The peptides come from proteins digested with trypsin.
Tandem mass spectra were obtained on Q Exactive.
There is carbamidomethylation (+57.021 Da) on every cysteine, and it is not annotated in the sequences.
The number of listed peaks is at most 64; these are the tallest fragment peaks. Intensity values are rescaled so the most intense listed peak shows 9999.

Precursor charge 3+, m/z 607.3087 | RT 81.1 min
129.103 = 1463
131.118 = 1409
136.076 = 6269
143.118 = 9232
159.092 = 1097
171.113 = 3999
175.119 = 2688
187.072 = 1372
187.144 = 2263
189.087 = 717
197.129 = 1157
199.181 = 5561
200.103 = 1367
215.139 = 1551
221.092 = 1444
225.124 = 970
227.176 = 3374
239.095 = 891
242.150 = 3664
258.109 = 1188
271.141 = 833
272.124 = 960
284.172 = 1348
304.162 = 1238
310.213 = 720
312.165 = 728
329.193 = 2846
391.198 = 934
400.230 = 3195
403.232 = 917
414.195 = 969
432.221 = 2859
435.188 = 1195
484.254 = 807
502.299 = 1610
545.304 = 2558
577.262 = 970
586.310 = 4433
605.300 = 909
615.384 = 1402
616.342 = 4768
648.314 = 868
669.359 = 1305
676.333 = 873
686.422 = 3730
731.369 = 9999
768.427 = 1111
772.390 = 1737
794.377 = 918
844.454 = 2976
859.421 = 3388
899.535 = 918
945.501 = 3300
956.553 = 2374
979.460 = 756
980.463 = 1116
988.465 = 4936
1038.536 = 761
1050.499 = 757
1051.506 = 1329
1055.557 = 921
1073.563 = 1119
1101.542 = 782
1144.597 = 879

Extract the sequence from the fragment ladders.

The precursor m/z of 607.3087 at charge 3+ translates to a neutral mass of 1818.904 Da.

y series, read from the C-terminus, beginning at water plus a proton (19.018):
y1 175.119: +156.101 = R
y2 304.162: +129.043 = E
y3 432.221: +128.059 = Q
y4 545.304: +113.083 = L/I
y5 616.342: +71.038 = A
y6 731.369: +115.027 = D
y7 844.454: +113.085 = L/I
y8 945.501: +101.047 = T
y9 1073.563: +128.062 = Q
y10 1144.597: +71.034 = A
MH+ minus the last y ion: 675.31 = a gap, not read here

b ladder, starting at 1.007 for a proton, read from the N-terminus:
b2 171.113: +170.106 = a gap consistent with A + V, or G + L/I
b4 391.198: +220.085 = a gap consistent with G + Y
b6 605.300: +214.102 = a gap consistent with D + V
b7 676.333: +71.033 = A

Combined: {170.106}{220.085}{214.102}AAQTLDALQER. These steps give only the mass of each gap. L = Leu or Ile.

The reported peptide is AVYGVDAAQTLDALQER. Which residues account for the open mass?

Gap 170.106 -> AV (170.106)
Gap 220.085 -> YG (220.085)
Gap 214.102 -> VD (214.095)
The whole peptide comes to 1818.911 Da, against 1818.904 measured.

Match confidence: confident
What each peak is: 136.076 = imm Y; 143.118 = a2; 171.113 = b2; 175.119 = y1; 187.072 = internal DA; 187.144 = internal TL-CO; 197.129 = internal TL-H2O; 200.103 = internal AQ; 215.139 = internal TL; 221.092 = internal YG; 242.150 = internal LQ; 258.109 = internal QE; 271.141 = internal AAQ; 272.124 = internal GVD; 304.162 = y2; 391.198 = b4; 432.221 = y3; 435.188 = internal YGVD; 545.304 = y4; 605.300 = b6; 616.342 = y5; 676.333 = b7; 731.369 = y6; 844.454 = y7; 945.501 = y8; 1055.557 = y9-H2O; 1073.563 = y9; 1144.597 = y10